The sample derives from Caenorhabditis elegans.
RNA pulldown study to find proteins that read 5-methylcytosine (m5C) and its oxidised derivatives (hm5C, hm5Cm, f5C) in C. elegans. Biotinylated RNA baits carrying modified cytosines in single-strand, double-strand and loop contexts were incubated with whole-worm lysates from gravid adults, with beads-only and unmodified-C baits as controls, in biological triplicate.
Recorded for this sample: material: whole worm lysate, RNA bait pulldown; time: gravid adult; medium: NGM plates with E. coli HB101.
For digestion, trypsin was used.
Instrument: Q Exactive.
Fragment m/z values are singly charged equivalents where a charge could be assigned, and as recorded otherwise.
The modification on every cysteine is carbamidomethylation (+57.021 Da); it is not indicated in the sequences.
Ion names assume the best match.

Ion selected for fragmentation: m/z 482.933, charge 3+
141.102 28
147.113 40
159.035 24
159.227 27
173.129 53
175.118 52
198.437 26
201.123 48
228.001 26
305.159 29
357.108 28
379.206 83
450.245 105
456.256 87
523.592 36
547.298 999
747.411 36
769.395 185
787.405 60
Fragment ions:
173.13: internal SL-CO
175.12: y1
201.12: internal SL
305.16: y2-NH3
379.21: y3
450.25: y4
456.26: b4
547.30: y5
747.41: y7
769.40: b7-H2O
787.41: b7
Assignment: VRAEPFSLPAGFR [99%]
PTMs: none; Elemental formula: C67H103N19O17; Intensity explained: 88%; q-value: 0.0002; Protein's organism: Caenorhabditis elegans; Precursor neutral mass: 1445.777 Da